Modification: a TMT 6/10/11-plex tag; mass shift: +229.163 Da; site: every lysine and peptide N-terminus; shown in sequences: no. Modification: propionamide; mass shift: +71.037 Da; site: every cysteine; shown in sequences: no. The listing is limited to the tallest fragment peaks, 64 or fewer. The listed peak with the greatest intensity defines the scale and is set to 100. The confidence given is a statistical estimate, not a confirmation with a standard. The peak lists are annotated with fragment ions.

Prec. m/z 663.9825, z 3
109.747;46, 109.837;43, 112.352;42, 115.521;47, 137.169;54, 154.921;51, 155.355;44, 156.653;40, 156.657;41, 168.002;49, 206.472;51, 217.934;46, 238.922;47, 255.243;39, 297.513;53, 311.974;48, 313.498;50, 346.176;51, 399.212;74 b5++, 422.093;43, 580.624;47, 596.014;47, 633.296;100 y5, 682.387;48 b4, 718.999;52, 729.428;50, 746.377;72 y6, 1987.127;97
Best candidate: HMALDM(ox)GNEIDTQNR, probability 90%
Mods: oxidation on M6 | Monoisotopic mass: 1988.9247 Da | Error: +0.5 ppm | Explained intensity: 20% | Stretches of unproven order: H1-L4, M6-E9, D11-R15

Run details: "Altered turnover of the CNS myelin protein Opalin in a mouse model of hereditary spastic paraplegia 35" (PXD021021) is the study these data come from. The sample originates from Mus musculus. Recorded for this sample: material: brain myelin; mixed conditions: wild type and FA2H knockout at 6, 13 and 17 months. The digest was prepared with trypsin. Data were collected on LTQ Orbitrap Velos. Multiply charged fragments may be listed at their singly charged m/z, since the data were charge-deconvoluted.